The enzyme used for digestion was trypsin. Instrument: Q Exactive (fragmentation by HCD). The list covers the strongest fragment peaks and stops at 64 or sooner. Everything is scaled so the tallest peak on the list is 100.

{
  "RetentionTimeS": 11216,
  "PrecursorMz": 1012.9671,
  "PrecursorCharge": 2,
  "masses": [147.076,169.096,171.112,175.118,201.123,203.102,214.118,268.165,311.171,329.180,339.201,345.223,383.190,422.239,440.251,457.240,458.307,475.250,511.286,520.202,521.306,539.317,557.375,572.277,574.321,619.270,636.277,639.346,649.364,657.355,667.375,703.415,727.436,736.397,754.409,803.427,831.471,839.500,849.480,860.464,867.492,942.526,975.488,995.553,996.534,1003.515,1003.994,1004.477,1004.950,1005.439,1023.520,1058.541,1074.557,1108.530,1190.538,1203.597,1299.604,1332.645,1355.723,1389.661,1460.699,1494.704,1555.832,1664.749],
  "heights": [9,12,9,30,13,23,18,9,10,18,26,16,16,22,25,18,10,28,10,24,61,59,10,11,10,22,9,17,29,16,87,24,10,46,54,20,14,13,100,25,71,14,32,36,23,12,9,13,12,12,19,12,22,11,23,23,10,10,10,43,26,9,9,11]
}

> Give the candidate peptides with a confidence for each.
  AAAFGM(ox)AGEEVDGMDVLAVR (confident, 99%)

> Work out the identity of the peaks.
- 175.118: y1
- 214.118: b3
- 345.223: y3
- 458.307: y4
- 557.375: y5
- 572.277: b7-CH4SO
- 636.277: b7
- 860.464: y8
- 975.488: y9
- 1074.557: y10
- 1203.597: y11
- 1332.645: y12
- 1389.661: y13
- 1460.699: y14
- 1664.749: y16

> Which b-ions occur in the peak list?
b3 and b7.

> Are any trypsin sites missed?
None.